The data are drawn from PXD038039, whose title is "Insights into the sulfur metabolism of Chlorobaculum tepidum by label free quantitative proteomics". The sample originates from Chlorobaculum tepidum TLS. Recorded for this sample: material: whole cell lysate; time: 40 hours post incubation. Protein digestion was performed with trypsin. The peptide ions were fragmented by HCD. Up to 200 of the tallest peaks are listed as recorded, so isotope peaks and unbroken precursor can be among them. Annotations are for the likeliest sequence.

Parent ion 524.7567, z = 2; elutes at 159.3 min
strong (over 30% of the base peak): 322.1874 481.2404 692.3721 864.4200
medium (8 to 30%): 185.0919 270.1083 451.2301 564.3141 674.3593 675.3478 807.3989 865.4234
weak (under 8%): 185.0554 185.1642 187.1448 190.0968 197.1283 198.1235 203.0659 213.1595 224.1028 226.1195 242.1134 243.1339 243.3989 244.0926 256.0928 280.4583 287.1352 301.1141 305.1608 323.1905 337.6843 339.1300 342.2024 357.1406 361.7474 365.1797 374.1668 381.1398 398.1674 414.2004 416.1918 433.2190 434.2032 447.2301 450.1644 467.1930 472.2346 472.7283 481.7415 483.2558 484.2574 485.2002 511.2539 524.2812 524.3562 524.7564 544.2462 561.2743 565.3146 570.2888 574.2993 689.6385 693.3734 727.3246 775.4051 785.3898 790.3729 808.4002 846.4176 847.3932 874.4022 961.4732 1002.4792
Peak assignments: 322.1874 [y2 +FR], 451.2301 [y3 +E], 564.3141 [y4 +I], 692.3721 [y5 +Q], 807.3989 [y6 +D], 864.4200 [y7 +G], 961.4732 [y8 +P], 481.2404 [y8++], 185.0919 [b2 +SP], 242.1134 [b3 +G], 357.1406 [b4 +D], 485.2002 [b5 +Q], 727.3246 [b7 +IE], 874.4022 [b8 +F], 305.1608 [y2-NH3], 433.2190 [y3-H2O], 434.2032 [y3-NH3], 674.3593 [y5-H2O], 675.3478 [y5-NH3], 337.6843 [y5-H2O++], 790.3729 [y6-NH3], 846.4176 [y7-H2O], 847.3932 [y7-NH3], 472.2346 [y8-H2O++], 472.7283 [y8-NH3++], 224.1028 [b3-H2O], 339.1300 [b4-H2O], 467.1930 [b5-H2O], 524.7564 [precursor++], 243.1339 [internal IE], 244.0926 [internal DQ], 270.1083 [internal PGD], 301.1141 [internal GDQ], 398.1674 [internal PGDQ], 414.2004 [internal GDQI], 511.2539 [internal PGDQI], 323.1905 [y2 iso1], 481.7415 [y8++ iso1], 565.3146 [y4 iso1], 693.3734 [y5 iso1], 808.4002 [y6 iso1], 865.4234 [y7 iso1]
Match: SPGDQIEFR (prob. 99%)
Elemental formula: C45H69N13O16; Theoretical neutral mass: 1047.4985 Da; Precursor error: +0.3 ppm; Explained intensity: 87%; Bond coverage: 8 of 8; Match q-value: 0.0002; Protein: Small ribosomal subunit protein uS4 (rpsD, P59129); Protein positions: 135-143; Termini: one end was not made by the enzyme; Order taken from the database: none